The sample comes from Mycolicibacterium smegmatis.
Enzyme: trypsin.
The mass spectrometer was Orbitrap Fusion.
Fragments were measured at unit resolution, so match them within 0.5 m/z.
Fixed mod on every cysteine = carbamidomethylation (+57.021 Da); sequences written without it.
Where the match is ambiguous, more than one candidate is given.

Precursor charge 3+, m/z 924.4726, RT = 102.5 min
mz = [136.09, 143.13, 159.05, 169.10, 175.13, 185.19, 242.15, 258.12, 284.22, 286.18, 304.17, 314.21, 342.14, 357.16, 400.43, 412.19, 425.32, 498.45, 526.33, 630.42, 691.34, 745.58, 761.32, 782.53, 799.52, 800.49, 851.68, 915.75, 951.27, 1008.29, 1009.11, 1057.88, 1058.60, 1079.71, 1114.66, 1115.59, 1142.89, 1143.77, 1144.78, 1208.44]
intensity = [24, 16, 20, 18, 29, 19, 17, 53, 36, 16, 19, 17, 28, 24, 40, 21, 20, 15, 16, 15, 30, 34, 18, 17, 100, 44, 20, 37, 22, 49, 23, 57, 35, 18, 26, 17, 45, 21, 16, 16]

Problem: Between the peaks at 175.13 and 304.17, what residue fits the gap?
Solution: For a gap of 129.04, the match is glutamate (E), with residue mass 129.04.

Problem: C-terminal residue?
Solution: Arginine, R.

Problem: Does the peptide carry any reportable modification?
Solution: No, nothing to report.

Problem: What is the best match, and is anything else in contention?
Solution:
1. AGLDMGIVNAGALVPYDSIDPELRER	99%

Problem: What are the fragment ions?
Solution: 136.09 is Imm-Y; 175.13 is y1; 242.15 is b3; 286.18 is y2-H2O; 304.17 is y2; 357.16 is b4; 400.43 is y6 2+; 745.58 is y12 2+; 799.52 is y6; 800.49 is y6 M+1; 851.68 is y14 2+; 915.75 is y16 2+; 951.27 is y17 2+; 1008.29 is y18 2+; 1057.88 is y19 2+; 1114.66 is y9; 1115.59 is y9 M+1; 1142.89 is y21 2+; 1208.44 is y22 2+

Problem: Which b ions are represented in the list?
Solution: b3 and b4.

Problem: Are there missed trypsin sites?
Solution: 1 in total, after R24.